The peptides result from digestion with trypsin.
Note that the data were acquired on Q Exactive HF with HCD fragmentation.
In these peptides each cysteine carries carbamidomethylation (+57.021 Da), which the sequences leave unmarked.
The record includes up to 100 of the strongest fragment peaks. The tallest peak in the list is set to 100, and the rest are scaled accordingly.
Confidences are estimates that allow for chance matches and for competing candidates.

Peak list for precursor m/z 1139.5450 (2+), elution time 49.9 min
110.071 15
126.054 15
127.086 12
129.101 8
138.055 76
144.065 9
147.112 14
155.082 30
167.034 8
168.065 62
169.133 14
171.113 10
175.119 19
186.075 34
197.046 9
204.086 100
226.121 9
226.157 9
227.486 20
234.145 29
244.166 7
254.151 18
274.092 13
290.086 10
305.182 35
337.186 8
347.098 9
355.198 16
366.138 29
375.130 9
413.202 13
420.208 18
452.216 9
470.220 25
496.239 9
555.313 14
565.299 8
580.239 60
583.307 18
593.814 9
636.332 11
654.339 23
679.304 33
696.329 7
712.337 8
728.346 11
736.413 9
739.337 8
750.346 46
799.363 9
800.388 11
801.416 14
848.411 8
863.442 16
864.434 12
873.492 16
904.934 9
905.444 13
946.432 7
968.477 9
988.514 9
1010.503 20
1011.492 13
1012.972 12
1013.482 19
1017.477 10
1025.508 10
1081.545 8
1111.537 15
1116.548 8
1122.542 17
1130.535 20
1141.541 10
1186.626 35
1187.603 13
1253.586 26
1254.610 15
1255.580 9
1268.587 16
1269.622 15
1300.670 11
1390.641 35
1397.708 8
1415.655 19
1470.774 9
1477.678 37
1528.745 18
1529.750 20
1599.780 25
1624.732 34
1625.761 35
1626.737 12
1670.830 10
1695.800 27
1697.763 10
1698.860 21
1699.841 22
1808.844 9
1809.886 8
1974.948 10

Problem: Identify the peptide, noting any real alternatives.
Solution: GPVTDLAFSHDGAFLAVCDASK (prob. 99%)

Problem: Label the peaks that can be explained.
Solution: y5 = 580.239; y7 = 750.346; y14 = 1477.678; y3 = 305.182; y13 = 1390.641; y15 = 1624.732; y6 = 679.304; b2 = 155.082; y2 = 234.145; y16 = 1695.800; y12 = 1253.586; b16 = 1599.780; b5 = 470.220; b7 = 654.339; b17 = 1698.860; b15 iso1 = 1529.750; y9 = 1010.503; precursor-H2O²⁺ = 1130.535; y19²⁺ iso1 = 1013.482; b14 = 1415.655; b6 = 583.307; b3 = 254.151; y4 = 420.208; b15 = 1528.745; b11-H2O = 1122.542; b13 = 1268.587; y8 = 863.442; b4 = 355.198; immonium H = 110.071; y1 = 147.112; a6 = 555.313; b8 = 801.416; internal PVTD = 413.202; y19²⁺ = 1012.972; a2 = 127.086; b16²⁺ = 800.388; b7-H2O = 636.332; b10 = 1025.508; internal AV = 171.113; y17²⁺ = 904.934; y17 = 1808.844; a3 = 226.157; internal VCD = 375.130; b5-H2O = 452.216; y10 = 1081.545; b4-H2O = 337.186; y1-H2O = 129.101; y14²⁺ = 739.337; b6-H2O = 565.299

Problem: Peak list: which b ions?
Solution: b2, b3, b4, b5, b6, b7, b8, b10, b13, b14, b15, b16 and b17.

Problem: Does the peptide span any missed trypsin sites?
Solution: No site was missed.

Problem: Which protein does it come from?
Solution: WD repeat-containing protein 1 (WDR1, Q2KJH4), residues 490 to 511.

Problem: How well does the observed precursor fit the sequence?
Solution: Calculated m/z 1139.5441 implies an error of +0.8 ppm.